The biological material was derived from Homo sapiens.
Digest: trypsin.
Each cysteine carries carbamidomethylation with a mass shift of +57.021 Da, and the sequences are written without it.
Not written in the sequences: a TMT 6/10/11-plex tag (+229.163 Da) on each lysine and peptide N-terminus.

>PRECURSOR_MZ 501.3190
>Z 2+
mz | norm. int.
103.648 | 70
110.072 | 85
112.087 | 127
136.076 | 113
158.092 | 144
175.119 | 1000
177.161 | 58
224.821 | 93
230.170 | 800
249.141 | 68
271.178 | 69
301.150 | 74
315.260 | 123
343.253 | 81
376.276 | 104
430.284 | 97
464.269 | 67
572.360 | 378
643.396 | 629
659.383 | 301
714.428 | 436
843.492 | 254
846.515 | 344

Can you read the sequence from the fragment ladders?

The neutral mass calculated from the precursor m/z 501.3190 and charge 2+ is 1000.623 Da.

b series | from N-terminus | start H+ (1.007):
b1 343.253: +342.246 = L/I with the terminal +229.16
b2 430.284: +87.031 = S
b4 572.360: +142.076 = possibly A + A
b5 643.396: +71.036 = A
b6 714.428: +71.032 = A
From the last b ion up to MH+ less water: 269.19 = a gap (could be L/I + R, in either order)

These steps get as far as LS{142.076}AA{269.19}, leaving the gaps open. L = Leu or Ile.

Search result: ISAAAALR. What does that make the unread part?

Gap 142.076 -> AA (142.074)
Gap 269.19 -> LR (269.185)
Whole peptide: calculated 1000.623 Da, measured 1000.623.

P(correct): 0.99
Matched peaks: 175.119 -> y1+; 230.170 -> intact tag; 643.396 -> b5+; 714.428 -> b6+; 572.360 -> b4+; 659.383 -> y7+; 158.092 -> y1-NH3+; 112.087 -> R-NH3 immonium; 315.260 -> a1+; 430.284 -> b2+; 343.253 -> b1+; 301.150 -> int. SAAA; 271.178 -> y2-NH3+